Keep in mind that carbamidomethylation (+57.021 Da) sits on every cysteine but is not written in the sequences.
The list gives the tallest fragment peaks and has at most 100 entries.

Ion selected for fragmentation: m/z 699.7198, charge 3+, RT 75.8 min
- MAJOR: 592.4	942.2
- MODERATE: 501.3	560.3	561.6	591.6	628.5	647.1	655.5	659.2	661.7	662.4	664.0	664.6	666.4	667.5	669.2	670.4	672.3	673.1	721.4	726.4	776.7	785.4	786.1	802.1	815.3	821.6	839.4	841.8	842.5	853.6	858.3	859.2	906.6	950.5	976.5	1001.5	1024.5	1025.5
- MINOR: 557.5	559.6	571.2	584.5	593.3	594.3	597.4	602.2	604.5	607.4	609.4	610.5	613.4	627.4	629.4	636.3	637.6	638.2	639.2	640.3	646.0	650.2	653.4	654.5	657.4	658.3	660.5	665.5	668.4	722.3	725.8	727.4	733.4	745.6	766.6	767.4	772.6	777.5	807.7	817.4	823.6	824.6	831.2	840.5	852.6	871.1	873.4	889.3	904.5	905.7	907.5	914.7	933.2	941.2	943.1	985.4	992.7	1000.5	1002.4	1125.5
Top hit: LTAELQDTK[Label:13C(6)15N(2)]LHLEGQQVR[Label:13C(6)15N(4)] [0.99]
Elemental formula: C77[13C]12H151N21[15N]6O30 | Calculated mass: 2096.1345 Da | Precursor mass error: +1.5 ppm | Matched intensity: 24% | Cleavages seen: 12 of 17 | Protein match: Unconventional myosin-XVIIIa (MYO18A, Q92614) | Residues: 1435-1452 | Protein's organism: Homo sapiens
Fragment annotation: 501.3 b13(3+), 597.4 y5, 613.4 y10(2+), 628.5 y16(3+), 664.0 y11(2+), 721.4 y12(2+), 726.4 y6, 727.4 y6 M+1, 785.4 y13(2+), 839.4 y7, 840.5 y7 M+1, 841.8 y14(2+), 906.6 y15(2+), 942.2 y16(2+), 976.5 y8, 992.7 y17(2+)

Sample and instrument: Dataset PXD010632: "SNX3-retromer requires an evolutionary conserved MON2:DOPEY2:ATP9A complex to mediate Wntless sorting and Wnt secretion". In terms of species, the sample is from Homo sapiens. Recorded for this sample: strain: RPE-1; material: cell lysate; extract: GFP nanotrap immunoprecipitation; silac channels: GFP (light), GFP-SNX3 (medium), GFP-SNX12 (heavy). enzyme=trypsin. Peptides were fragmented with CID and the spectra were recorded on LTQ Orbitrap Velos. The fragment scans are low resolution (about ±0.5 m/z).